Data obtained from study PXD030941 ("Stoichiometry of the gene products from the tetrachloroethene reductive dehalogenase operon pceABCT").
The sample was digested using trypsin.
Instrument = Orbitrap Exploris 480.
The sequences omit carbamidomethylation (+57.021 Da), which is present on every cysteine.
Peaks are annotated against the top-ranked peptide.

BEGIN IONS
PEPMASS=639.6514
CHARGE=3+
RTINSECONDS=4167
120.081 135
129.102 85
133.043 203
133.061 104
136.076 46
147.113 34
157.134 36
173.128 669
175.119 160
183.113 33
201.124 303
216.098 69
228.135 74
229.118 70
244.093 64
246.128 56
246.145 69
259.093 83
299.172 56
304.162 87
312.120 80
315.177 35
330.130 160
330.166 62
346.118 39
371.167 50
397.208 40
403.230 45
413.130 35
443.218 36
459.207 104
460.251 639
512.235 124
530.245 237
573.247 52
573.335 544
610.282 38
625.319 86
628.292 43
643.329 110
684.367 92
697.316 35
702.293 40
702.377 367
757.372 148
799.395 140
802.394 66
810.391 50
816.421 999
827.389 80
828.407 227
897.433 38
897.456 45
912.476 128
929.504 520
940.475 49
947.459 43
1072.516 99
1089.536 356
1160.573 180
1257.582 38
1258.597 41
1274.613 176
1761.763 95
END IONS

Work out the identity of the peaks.
y1+ +R	175.119
y2+ +E	304.162
y3+ +V	403.230
y4+ +G	460.251
y5+ +L	573.335
y6+ +E	702.377
y7+ +N	816.421
y8+ +L	929.504
y9+ +C	1089.536
y10+ +A	1160.573
y11+ +N	1274.613
b2+ +TV	201.124
b3+ +E	330.166
b4+ +E	459.207
b5+ +A	530.245
b6+ +I	643.329
b7+ +N	757.372
b8+ +A	828.407
y6-H2O+	684.367
y7-NH3+	799.395
y8-NH3+	912.476
y9-NH3+	1072.516
y11-NH3+	1257.582
b2-H2O+	183.113
b5-H2O+	512.235
b6-H2O+	625.319
a2+	173.128
internal NE-CO	216.098
internal IN	228.135
internal VE	229.118
internal NE	244.093
internal EE	259.093
internal AIN	299.172
internal EEA-H2O	312.120
internal EEA	330.130
internal NAC	346.118
immonium C(cam)	133.043

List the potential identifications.
TVEEAINACLNELGVER, almost certain, 99%

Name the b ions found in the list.
b2, b3, b4, b5, b6, b7 and b8.

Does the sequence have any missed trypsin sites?
Count: 0.

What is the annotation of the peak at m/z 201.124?
The ion b2+ accounts for m/z 201.124: the first 2 residues (TV), charge 1+.

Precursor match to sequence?
Calculated m/z 639.6509 implies an error of +0.7 ppm.